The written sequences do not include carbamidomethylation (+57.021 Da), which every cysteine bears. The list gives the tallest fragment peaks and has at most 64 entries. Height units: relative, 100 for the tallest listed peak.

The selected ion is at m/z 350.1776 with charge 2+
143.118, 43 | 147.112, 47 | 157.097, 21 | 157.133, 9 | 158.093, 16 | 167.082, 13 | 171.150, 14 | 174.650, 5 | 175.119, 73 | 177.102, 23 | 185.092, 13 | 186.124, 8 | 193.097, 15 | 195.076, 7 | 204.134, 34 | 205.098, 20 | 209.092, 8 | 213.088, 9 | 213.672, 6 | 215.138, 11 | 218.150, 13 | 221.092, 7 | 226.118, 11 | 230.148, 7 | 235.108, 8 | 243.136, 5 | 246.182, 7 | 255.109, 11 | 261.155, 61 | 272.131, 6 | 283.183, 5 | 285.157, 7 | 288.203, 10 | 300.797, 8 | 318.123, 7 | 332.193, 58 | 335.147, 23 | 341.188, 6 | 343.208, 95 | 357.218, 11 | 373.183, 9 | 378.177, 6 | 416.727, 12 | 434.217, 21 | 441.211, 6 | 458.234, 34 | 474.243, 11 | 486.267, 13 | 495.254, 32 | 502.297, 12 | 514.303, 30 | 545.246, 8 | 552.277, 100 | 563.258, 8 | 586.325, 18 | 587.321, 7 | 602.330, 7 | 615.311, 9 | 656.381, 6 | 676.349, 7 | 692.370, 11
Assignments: 147.11 y1, 204.13 y2, 261.16 y3, 332.19 y4, 495.25 y5, 552.28 y6, 205.10 b2, 186.12 y2-18, 177.10 a2
Candidate sequences:
  FGYAGGK (very high, 99%)
Modified residues: none
Share of listed intensity explained: 34%
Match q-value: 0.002
Precursor neutral mass: 698.341 Da
Peptide ends: one end was not made by the enzyme
Stretches of unproven order: none

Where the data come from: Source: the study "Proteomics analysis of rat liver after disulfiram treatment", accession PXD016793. The sample analysed here came from Rattus norvegicus. Sample details: strain: Sprague-Dawley; material: liver; treatment: none (standard diet alone); dose: 0 mg/kg body weight; medium: standard diet; time: 12 weeks. Proteins were digested with trypsin. Note that the data were acquired on Q Exactive with HCD fragmentation.